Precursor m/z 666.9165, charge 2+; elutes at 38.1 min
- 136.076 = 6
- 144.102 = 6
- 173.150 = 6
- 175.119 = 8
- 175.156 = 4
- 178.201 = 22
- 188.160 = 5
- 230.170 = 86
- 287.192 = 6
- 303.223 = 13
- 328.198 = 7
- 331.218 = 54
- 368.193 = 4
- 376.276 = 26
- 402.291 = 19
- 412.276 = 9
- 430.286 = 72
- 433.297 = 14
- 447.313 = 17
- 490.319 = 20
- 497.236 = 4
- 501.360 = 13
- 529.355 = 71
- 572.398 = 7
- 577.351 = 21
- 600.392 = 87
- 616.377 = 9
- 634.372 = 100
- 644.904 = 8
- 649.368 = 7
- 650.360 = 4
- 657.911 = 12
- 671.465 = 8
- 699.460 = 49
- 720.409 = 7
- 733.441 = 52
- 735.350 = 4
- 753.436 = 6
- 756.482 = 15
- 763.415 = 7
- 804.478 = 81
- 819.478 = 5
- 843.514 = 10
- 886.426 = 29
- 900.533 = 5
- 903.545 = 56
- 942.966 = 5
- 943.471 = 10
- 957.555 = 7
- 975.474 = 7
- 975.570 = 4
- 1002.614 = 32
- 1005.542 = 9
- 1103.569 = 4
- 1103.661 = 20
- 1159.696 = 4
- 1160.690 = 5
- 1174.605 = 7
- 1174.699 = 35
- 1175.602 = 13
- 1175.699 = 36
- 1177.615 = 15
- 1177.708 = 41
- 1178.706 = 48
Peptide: [+229.1629]-TVVAVGSGGK[+229.1629] (very high)
Modifications: a TMT 6/10/11-plex tag on the N-terminus and a TMT 6/10/11-plex tag on K10
Monoisotopic mass: 1331.8178 Da
Mass error: +0.5 ppm
Backbone bonds with an ion: 9 of 9
Observed mass: 1331.818 Da
Cleavage: one end was not made by the enzyme
What each peak is: 376.276 -> y1, 433.297 -> y2, 490.319 -> y3, 577.351 -> y4, 634.372 -> y5, 733.441 -> y6, 804.478 -> y7, 903.545 -> y8, 1002.614 -> y9, 331.218 -> b1, 430.286 -> b2, 529.355 -> b3, 600.392 -> b4, 699.460 -> b5, 756.482 -> b6, 843.514 -> b7, 900.533 -> b8, 957.555 -> b9, 412.276 -> b2-H2O, 303.223 -> a1, 402.291 -> a2, 501.360 -> a3, 572.398 -> a4, 671.465 -> a5, 657.911 -> parent-H2O^2, 230.170 -> cleaved tag

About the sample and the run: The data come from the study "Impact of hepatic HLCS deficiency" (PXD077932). Biological source: Mus musculus. Sample conditions: run type: fraction series; material: liver; genotype: Hlcs floxed; time: 24 h fasted; tmt mix: eGFP-injected control and iCre-injected Hlcs liver knockout; fraction: 9. The digesting enzyme was trypsin. Spectra from Orbitrap Fusion Lumos, fragmentation method HCD.